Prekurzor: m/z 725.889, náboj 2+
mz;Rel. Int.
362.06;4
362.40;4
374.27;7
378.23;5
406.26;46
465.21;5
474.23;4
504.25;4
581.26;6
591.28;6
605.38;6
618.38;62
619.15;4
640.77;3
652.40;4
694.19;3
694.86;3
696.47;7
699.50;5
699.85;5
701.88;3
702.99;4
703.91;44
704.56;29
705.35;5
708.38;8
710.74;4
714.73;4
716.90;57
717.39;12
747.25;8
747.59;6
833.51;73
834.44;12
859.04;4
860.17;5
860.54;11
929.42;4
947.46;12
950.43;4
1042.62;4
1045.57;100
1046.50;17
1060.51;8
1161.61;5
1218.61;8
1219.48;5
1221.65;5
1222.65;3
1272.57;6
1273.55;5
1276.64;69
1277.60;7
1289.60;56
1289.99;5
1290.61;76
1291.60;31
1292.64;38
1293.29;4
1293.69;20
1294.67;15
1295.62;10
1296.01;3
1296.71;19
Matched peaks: 504.25 (y4) | 591.28 (y5 +S) | 704.56 (y6 +L) | 833.51 (y7 +E) | 1045.57 (y9 +PD) | 406.26 (b1 +[TMTpro]-T) | 618.38 (b3 +PD) | 747.25 (b4 +E) | 860.54 (b5 +L) | 947.46 (b6 +S) | 1060.51 (b7 +L) | 1161.61 (b8 +T) | 1276.64 (b9 +D) | 374.27 (y3-NH3) | 929.42 (b6-H2O) | 1042.62 (b7-H2O) | 378.23 (a1) | 716.90 (prec-H2O++) | 834.44 (y7 13C) | 1046.50 (y9 13C) | 1277.60 (b9 13C)
Proposed peptide: [TMTpro]-TPDELSLTDR (very high)
Modified residues: a TMTpro tag on the N-terminus; Explained intensity: 53%; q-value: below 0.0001; Protein: assimilatory sulfite reductase (ferredoxin) (KY5_2545, A0A291Q7V3); Position in protein: 72-81; Measured neutral mass: 1449.763 Da

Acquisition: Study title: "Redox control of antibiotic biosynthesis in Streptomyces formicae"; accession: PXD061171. This sample is of Streptomyces formicae origin. Sample conditions: material: whole-cell biomass; medium: SFM agar; time: 5 days growth. The digesting enzyme was trypsin. Instrument: Orbitrap Eclipse; fragmentation: CID. The fragment scans are low resolution (about ±0.5 m/z).